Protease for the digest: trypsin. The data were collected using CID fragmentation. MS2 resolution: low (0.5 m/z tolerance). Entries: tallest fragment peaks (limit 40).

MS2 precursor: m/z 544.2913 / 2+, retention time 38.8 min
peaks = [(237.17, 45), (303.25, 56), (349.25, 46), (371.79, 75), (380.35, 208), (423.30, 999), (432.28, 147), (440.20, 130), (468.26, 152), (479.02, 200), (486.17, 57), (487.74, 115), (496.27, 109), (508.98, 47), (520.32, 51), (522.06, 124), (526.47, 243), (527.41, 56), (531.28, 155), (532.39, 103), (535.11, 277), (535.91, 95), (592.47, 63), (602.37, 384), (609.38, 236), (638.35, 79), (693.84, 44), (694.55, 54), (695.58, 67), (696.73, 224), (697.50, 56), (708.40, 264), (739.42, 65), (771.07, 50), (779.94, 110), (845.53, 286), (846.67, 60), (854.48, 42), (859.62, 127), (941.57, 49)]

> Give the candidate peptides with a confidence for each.
IEHVIFSDK (confidence 99%)

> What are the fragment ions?
* 349.25 = y(3)
* 380.35 = b(3)
* 423.30 = y(7)²⁺
* 479.02 = y(8)-H2O²⁺
* 487.74 = y(8)²⁺
* 496.27 = y(4)
* 592.47 = b(5)
* 609.38 = y(5)
* 708.40 = y(6)
* 739.42 = b(6)
* 845.53 = y(7)
* 846.67 = y(7)+i
* 941.57 = b(8)

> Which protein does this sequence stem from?
Formamidopyrimidine-DNA glycosylase (NWMN_1582, A0A0H3K8P5), residues 23 to 31.

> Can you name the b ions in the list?
b3, b5, b6 and b8.

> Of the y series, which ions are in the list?
y3, y4, y5, y6, y7 and y8.

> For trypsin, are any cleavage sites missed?
Count: 0.